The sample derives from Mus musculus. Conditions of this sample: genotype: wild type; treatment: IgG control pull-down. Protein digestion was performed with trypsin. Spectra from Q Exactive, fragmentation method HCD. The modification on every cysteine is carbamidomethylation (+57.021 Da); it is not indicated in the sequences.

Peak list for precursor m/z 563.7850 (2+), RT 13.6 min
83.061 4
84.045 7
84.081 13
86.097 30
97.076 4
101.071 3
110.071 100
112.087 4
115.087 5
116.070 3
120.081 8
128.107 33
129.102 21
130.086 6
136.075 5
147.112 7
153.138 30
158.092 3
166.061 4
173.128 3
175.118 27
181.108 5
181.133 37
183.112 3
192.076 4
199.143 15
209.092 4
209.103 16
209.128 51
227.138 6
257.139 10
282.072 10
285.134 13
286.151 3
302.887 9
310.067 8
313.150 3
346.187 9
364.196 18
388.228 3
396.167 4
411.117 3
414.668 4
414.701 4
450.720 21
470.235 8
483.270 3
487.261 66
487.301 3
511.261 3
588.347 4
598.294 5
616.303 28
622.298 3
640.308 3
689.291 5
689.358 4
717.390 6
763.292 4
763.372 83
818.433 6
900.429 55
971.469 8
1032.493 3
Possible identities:
* (ac)-LAHFEPSQR (confidence 80%)
* anything else (confidence 20%)
Explained peaks:
84.045  immonium E-H2O
86.097  immonium L/I
101.071  immonium Q
110.071  immonium H
112.087  immonium R-NH3
120.081  immonium F
128.107  a(1)
158.092  y(1)-NH3
175.118  y(1)
181.108  internal AH-CO
199.143  a(2)
209.103  internal AH
209.128  b(2)-H2O
227.138  b(2)
257.139  internal HF-CO
285.134  internal HF
286.151  y(2)-NH3
313.150  internal PSQ
346.187  b(3)-H2O
364.196  b(3)
450.720  y(7) 2+
470.235  y(4)-NH3
483.270  a(4)
487.261  y(4)
511.261  b(4)
598.294  y(5)-H2O
616.303  y(5)
622.298  b(5)-H2O
640.308  b(5)
763.372  y(6)
900.429  y(7)
971.469  y(8)